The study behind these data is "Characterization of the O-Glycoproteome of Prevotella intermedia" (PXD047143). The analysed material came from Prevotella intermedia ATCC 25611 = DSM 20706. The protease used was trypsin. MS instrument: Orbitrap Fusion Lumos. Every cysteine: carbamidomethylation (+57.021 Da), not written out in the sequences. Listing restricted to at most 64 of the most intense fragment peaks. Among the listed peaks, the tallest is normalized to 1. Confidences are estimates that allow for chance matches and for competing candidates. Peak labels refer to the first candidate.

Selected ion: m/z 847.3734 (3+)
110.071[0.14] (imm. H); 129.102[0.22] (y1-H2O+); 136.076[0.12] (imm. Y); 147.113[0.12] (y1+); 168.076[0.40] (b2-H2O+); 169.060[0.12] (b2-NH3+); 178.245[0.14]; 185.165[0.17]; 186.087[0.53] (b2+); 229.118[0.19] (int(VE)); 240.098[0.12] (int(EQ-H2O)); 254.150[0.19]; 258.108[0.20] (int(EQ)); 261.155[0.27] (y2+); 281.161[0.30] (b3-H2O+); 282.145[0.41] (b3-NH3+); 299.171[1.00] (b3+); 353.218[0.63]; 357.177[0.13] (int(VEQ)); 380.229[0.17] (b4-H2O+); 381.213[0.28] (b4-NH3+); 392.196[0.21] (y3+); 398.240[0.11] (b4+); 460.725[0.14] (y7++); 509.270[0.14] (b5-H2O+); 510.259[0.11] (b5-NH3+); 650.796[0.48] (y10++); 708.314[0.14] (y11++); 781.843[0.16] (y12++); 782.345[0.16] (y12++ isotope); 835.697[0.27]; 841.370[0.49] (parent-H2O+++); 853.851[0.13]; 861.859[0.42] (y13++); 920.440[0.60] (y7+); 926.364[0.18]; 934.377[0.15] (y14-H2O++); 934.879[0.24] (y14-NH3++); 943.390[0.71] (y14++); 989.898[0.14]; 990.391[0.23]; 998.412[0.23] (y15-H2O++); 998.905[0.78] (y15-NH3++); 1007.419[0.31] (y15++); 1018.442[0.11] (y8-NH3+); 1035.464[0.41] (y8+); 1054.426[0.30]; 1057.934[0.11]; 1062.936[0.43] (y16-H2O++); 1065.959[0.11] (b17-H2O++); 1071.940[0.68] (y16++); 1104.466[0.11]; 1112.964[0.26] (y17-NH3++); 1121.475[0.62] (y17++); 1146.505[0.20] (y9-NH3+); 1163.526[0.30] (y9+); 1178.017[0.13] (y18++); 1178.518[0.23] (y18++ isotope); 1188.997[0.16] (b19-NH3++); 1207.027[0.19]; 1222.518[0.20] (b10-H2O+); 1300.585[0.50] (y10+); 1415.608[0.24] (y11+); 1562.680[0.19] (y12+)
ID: QGLVEQYCFDHQDGRWEMNK, probability 99%
Molecular formula: C109H158N32O35S2; Calculated mass: 2539.1009 Da; Error: -1.0 ppm; Explained intensity: 84%; Backbone bonds with an ion: 15 of 19; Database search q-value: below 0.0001; Measured neutral mass: 2539.098 Da; Order not shown by the fragments: Q1-G2, G14-E17